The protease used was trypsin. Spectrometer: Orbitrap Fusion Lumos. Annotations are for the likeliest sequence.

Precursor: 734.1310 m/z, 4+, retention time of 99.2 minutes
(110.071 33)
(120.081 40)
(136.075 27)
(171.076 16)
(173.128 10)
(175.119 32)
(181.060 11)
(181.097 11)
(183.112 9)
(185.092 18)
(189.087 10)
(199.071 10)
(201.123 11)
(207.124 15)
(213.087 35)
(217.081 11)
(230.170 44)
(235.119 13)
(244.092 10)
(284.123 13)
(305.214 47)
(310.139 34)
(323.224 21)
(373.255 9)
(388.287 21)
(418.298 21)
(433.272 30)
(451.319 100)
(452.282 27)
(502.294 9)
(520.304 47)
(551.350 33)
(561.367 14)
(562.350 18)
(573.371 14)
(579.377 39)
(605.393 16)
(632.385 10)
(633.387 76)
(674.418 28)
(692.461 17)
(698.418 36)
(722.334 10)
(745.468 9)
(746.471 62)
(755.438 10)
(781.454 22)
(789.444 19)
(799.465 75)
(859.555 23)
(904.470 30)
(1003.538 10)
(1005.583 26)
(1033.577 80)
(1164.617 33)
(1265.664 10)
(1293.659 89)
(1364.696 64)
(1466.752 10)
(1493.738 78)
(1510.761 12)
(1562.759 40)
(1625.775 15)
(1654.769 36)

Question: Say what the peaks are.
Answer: y1 +K[+304.2071] 451.319, y2 +Q 579.377, y3 +L 692.461, b1 +[+304.2071]-F 452.282, b2 +V 551.350, b3 +F 698.418, b4 +T 799.465, b6 +PH 1033.577, b7 +M 1164.617, b8 +E 1293.659, b9 +A 1364.696, b10 +E 1493.738, y2-H2O 561.367, y2-NH3 562.350, y4-NH3 746.471, b4-H2O 781.454, a6 1005.583, a8 1265.664, internal ST-H2O 171.076, internal LS-CO 173.128, internal LS-H2O 183.112, internal ST 189.087, internal SE-H2O 199.071, internal LS 201.123, internal PH-CO 207.124, internal SE 217.081, internal PH 235.119, imm(H) 110.071, imm(F) 120.081, cleaved tag 305.214

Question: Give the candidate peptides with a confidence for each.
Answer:
  [+304.2071]-FVFTPHMEAEC[+57.0215]LSESTALQK[+304.2071] [high]

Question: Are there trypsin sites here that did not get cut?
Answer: Missed cleavages: none.

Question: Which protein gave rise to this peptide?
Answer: Fatty acid synthase (Fasn, P19096), residues 1118 to 1137.